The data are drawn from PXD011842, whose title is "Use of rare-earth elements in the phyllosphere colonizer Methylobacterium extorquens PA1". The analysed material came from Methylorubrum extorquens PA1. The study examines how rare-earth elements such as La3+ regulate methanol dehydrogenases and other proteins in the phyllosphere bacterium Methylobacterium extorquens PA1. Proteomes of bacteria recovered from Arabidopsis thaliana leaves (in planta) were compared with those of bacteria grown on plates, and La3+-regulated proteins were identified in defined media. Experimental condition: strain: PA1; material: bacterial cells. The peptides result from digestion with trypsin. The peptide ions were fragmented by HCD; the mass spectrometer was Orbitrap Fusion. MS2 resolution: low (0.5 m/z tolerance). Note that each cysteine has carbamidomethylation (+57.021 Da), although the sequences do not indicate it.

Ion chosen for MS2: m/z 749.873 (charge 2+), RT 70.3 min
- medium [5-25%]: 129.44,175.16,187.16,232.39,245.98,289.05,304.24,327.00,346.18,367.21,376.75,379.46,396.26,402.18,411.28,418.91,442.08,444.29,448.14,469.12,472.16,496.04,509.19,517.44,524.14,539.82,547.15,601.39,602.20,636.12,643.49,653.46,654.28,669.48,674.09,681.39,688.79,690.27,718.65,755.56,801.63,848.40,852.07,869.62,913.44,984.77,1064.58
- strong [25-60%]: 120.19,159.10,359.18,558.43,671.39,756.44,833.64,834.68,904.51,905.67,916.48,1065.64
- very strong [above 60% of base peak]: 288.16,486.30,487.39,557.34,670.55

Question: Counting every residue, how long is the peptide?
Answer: 13 residues in total.

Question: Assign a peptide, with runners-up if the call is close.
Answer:
1) SAEFCAYLAPTLR, probability 0.99

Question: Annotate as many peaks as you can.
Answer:
m/z 120.19: immonium F
m/z 159.10: b2
m/z 175.16: y1
m/z 288.16: b3 or y2
m/z 486.30: y4
m/z 557.34: y5
m/z 558.43: y5 13C
m/z 653.46: y6-17
m/z 670.55: y6
m/z 833.64: y7
m/z 834.68: y7 13C
m/z 904.51: y8
m/z 1064.58: y9